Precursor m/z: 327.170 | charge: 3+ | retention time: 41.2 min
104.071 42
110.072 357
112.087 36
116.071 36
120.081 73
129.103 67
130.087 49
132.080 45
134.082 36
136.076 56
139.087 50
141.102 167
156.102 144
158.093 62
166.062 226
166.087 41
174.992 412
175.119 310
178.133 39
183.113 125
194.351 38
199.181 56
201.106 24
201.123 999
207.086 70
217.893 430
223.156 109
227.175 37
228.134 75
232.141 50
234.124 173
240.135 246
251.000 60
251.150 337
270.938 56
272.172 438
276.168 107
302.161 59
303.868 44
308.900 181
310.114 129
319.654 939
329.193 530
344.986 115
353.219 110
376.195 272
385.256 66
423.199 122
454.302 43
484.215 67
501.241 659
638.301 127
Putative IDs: {"DIIHD[Carbamidomethyl]PGR": "good, 90%"}
Modifications: carbamidomethylation on D5
Matched intensity: 60%
Bonds covered: 6 of 7
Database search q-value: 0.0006
Order not fixed by the main ion series: D1-I2
Marked peaks:
175.119  y1+
232.141  y2+
329.193  y3+
501.241  y4+
638.301  y5+
319.654  y5++
376.195  y6++
240.135  b4++
158.093  y1-NH3+
484.215  y4-NH3+
201.123  a2+
199.181  int(II-CO)
223.156  int(IH-CO)
227.175  int(II)
251.150  int(IH)
310.114  int(HD[Carbamidomethyl])
423.199  int(IHD[Carbamidomethyl])
110.072  Imm-H
112.087  Imm-R-NH3

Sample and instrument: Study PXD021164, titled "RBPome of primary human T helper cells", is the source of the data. In terms of species, the sample is from Homo sapiens. Digestion enzyme: trypsin. Instrument: Q Exactive HF (fragmentation by HCD).